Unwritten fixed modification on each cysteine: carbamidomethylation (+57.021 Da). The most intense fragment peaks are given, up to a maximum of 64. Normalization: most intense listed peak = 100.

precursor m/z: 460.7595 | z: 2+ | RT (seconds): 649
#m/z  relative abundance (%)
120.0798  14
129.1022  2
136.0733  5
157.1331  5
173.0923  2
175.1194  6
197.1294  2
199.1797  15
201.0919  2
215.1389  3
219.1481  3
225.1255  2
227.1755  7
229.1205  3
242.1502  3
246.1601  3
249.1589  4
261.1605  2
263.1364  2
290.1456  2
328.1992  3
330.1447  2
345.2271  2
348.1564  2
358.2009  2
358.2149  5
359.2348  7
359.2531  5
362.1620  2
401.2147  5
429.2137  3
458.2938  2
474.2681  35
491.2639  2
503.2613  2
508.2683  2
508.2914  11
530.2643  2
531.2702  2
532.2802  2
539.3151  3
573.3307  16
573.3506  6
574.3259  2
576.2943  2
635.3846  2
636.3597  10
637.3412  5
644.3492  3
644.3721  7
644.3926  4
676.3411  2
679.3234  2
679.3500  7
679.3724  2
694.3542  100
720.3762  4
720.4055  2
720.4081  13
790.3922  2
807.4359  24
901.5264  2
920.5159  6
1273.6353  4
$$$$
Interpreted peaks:
175.1194: y(1)
345.2271: y(3)
508.2914: y(4)
637.3412: y(5)
694.3542: y(6)
807.4359: y(7)
227.1755: b(2)
576.2943: b(5)
328.1992: y(3)-NH3
491.2639: y(4)-NH3
676.3411: y(6)-H2O
199.1797: a(2)
136.0733: Imm-Y
First choice: LLGEYGLR
Confidence: 90%
Mods: none
Precursor error: -9.0 ppm
Intensity explained: 45%
Backbone bonds with an ion: 6 of 7
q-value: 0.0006
Protein: phosphoacetylglucosamine mutase (A0A0K0DWH2)
Residues whose order the peaks leave open: G6-L7

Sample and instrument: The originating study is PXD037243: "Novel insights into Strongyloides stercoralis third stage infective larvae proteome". Taxonomy: Strongyloides stercoralis. enzyme=trypsin. The measurements were made on TripleTOF 5600.